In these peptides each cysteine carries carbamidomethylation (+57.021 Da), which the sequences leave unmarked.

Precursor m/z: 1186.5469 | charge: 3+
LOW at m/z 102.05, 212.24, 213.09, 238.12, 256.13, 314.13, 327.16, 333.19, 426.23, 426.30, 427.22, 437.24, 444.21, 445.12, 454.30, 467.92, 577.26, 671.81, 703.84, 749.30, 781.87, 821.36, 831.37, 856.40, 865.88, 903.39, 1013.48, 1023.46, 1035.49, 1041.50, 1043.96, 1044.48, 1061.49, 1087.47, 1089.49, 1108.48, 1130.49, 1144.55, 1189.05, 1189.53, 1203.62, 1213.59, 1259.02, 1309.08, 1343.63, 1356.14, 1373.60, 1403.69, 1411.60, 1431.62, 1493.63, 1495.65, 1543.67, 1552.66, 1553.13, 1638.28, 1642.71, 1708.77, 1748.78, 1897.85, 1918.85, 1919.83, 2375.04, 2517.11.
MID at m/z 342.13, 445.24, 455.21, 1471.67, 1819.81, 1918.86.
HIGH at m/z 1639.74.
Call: no reliable match
Observed mass: 3556.619 Da

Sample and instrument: Species listed for the study: Homo sapiens and Mus musculus. Polysome or detergent-resistant aggregate proteins precipitated with methanol-chloroform, reduced, alkylated and trypsin digested in urea. Peptides were separated by nanoLC on a C18 EASY-Spray column and analysed by data-dependent MS/MS on a Q Exactive Plus or Orbitrap Elite. Experimental condition: method: HCD, Orbitrap MS/MS peak list (MaxQuant). Proteolytic enzyme: trypsin. Charge deconvolution was applied to those fragments whose charge was readable.